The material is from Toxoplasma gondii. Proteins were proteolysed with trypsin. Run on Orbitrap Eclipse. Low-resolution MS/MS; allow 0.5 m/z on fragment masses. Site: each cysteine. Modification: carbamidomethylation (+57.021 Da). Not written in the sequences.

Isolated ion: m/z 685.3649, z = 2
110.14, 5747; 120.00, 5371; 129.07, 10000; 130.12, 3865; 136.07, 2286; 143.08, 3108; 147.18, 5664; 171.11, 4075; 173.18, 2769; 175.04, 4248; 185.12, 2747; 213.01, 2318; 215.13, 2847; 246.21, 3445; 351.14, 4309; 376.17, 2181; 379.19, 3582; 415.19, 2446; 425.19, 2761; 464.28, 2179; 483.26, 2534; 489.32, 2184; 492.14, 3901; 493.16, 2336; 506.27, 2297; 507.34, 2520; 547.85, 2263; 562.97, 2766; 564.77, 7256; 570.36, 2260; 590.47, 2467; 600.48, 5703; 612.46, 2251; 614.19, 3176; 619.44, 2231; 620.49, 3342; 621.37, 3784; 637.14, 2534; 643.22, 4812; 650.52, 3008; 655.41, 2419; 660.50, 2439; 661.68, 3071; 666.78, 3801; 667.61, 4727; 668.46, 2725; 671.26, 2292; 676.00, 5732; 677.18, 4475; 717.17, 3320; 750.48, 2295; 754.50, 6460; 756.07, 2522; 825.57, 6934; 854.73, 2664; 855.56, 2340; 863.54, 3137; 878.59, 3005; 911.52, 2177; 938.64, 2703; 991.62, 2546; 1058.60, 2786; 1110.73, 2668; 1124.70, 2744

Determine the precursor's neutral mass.
It is 1368.715 Da, since (m/z − 1.00728) × 2 gives that value.

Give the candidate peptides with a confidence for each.
1) GLAHLQQDNFVK (prob. 0.99)

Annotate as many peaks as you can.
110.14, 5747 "H immonium"; 120.00, 5371 "F immonium"; 129.07, 10000 "y1-H2O"; 130.12, 3865 "none"; 136.07, 2286 "none"; 143.08, 3108 "a2"; 147.18, 5664 "y1"; 171.11, 4075 "b2"; 173.18, 2769 "none"; 175.04, 4248 "none"; 185.12, 2747 "none"; 213.01, 2318 "none"; 215.13, 2847 "none"; 246.21, 3445 "y2"; 351.14, 4309 "none"; 376.17, 2181 "y3-NH3 or y6++"; 379.19, 3582 "b4"; 415.19, 2446 "none"; 425.19, 2761 "none"; 464.28, 2179 "a5"; 483.26, 2534 "none"; 489.32, 2184 "y4-H2O or b9++"; 492.14, 3901 "none"; 493.16, 2336 "none"; 506.27, 2297 "none"; 507.34, 2520 "y4"; 547.85, 2263 "none"; 562.97, 2766 "b10++"; 564.77, 7256 "y9++"; 570.36, 2260 "none"; 590.47, 2467 "none"; 600.48, 5703 "y10++"; 612.46, 2251 "b11++"; 614.19, 3176 "none"; 619.44, 2231 "none"; 620.49, 3342 "b6"; 621.37, 3784 "none"; 637.14, 2534 "none"; 643.22, 4812 "none"; 650.52, 3008 "none"; 655.41, 2419 "none"; 660.50, 2439 "none"; 661.68, 3071 "none"; 666.78, 3801 "none"; 667.61, 4727 "none"; 668.46, 2725 "none"; 671.26, 2292 "none"; 676.00, 5732 "none"; 677.18, 4475 "none"; 717.17, 3320 "none"; 750.48, 2295 "y6"; 754.50, 6460 "none"; 756.07, 2522 "none"; 825.57, 6934 "none"; 854.73, 2664 "none"; 855.56, 2340 "none"; 863.54, 3137 "b8"; 878.59, 3005 "y7"; 911.52, 2177 "none"; 938.64, 2703 "none"; 991.62, 2546 "y8"; 1058.60, 2786 "none"; 1110.73, 2668 "none"; 1124.70, 2744 "b10"

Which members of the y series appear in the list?
y1, y2, y4, y6, y7, y8, y9 and y10.

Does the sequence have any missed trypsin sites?
None present.

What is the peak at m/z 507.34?
m/z 507.34 is assigned as y4, that is, the last 4 residues (NFVK), charge 1+.